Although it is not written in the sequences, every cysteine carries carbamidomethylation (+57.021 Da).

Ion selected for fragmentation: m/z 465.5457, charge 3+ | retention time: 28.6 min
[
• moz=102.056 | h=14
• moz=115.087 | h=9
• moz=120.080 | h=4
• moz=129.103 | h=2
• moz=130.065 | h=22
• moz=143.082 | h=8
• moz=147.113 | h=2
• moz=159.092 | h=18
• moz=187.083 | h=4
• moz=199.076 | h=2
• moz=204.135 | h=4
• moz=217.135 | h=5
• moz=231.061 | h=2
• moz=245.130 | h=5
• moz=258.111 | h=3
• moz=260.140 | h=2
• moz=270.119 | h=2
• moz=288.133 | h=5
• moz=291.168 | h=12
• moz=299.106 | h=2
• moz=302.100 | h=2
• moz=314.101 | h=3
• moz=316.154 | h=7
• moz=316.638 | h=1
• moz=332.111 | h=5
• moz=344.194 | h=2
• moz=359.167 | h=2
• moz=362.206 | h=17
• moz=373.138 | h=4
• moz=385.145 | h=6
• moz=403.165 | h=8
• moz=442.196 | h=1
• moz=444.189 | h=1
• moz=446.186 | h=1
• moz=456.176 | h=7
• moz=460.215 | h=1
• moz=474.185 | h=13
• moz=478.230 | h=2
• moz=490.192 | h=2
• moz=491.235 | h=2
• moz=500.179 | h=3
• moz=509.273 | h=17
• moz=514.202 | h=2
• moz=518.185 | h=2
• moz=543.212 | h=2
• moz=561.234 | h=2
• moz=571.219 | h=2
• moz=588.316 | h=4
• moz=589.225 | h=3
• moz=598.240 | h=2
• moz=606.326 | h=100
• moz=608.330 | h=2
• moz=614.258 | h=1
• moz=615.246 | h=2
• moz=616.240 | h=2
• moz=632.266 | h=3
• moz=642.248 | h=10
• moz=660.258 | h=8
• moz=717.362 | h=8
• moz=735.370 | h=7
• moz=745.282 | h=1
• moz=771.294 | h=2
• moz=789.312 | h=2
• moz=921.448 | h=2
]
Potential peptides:
  AADDTWEPFASGK	0.99
Modifications: none
Formula: C62H87N15O22
Monoisotopic mass: 1393.6150 Da
Mass error: +0.2 ppm
Source protein: Transthyretin (TTR, P02766)
Location: 56-68
Taxon: Homo sapiens
Order not shown by the fragments: none
Fragment ions:
102.06	E immonium
115.09	a2
120.08	F immonium
129.10	y1-H2O
143.08	b2
147.11	y1
159.09	W immonium
204.14	y2
217.14	int PF-CO
231.06	int DD
245.13	int PF
258.11	b3
260.14	int TW-CO
288.13	int TW
291.17	y3
302.10	int ADD
314.10	int DDT-H2O
332.11	int DDT
344.19	y4-H2O
362.21	y4
373.14	b4
403.17	int DTW
456.18	b5-H2O
474.19	b5
509.27	y5
588.32	y6-H2O
606.33	y6
632.27	a6
642.25	b6-H2O
660.26	b6
717.36	y7-H2O
735.37	y7
771.29	b7-H2O
789.31	b7
921.45	y8

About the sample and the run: Species in the dataset: Homo sapiens and Trypanosoma cruzi cruzi. The digesting enzyme was trypsin. The peptides were measured on TripleTOF 6600.